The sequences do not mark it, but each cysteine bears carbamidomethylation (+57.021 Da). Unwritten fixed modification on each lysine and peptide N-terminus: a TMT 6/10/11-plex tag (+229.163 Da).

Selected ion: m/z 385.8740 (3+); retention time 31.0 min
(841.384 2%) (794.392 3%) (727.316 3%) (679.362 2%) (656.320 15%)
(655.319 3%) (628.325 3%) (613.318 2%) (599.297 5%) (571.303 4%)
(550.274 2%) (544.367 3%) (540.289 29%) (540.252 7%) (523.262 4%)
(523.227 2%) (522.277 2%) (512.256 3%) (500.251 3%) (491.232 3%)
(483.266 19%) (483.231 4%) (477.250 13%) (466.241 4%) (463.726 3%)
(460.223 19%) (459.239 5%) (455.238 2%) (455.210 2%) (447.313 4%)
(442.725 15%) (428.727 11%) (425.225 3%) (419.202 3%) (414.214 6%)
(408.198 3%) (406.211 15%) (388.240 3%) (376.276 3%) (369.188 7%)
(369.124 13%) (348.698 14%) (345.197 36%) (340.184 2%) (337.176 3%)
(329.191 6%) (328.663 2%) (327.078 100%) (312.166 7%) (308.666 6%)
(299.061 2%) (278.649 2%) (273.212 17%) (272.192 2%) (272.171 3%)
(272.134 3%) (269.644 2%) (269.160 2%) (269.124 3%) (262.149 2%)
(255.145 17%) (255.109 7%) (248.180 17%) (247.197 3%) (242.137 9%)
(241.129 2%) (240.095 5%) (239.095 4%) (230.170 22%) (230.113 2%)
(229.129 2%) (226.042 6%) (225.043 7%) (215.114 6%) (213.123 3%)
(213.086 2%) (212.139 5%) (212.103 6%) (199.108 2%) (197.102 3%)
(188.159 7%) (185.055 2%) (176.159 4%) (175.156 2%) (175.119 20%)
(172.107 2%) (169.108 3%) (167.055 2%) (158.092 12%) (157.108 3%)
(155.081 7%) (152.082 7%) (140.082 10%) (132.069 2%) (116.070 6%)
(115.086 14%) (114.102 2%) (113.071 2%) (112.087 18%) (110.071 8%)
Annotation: 175.119 is y1, 272.171 is y2, 329.191 is y3, 483.266 is y5, 242.137 is y5++, 540.289 is y6, 348.698 is y7++, 406.211 is y8++, 345.197 is b1, 460.223 is b2, 308.666 is b3++, 337.176 is b4++, 414.214 is b6++, 442.725 is b7++, 157.108 is y1-H2O, 158.092 is y1-NH3, 255.145 is y2-NH3, 312.166 is y3-NH3, 369.188 is y4-NH3, 466.241 is y5-NH3, 523.262 is y6-NH3, 679.362 is y7-NH3, 340.184 is y7-NH3++, 794.392 is y8-NH3, 599.297 is b3-NH3, 656.320 is b4-NH3, 328.663 is b4-NH3++, 212.103 is internal-GPG, 269.124 is internal-GPGG, 112.087 is R-NH3 immonium, 230.170 is cleaved tag
First choice: N(deam)DRGPGGPR [99%]
Elemental formula: C44[13C]4H79N16[15N]O16 | Monoisotopic mass: 1154.5995 Da | Intensity explained: 45% | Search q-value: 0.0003 | Species: Homo sapiens | Measured neutral mass: 1154.600 Da | Residues the ladder does not order: P5-G6

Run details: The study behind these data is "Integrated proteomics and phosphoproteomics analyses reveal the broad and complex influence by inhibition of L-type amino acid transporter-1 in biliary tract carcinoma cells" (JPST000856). Sample organism: Homo sapiens. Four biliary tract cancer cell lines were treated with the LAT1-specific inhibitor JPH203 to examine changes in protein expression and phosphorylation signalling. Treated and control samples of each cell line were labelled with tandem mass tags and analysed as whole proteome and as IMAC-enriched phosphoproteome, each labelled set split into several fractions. Conditions of this sample: strain: KKU-213; material: biliary tract cancer cells; extract: whole proteome. Digestion: trypsin. MS instrument: Q Exactive.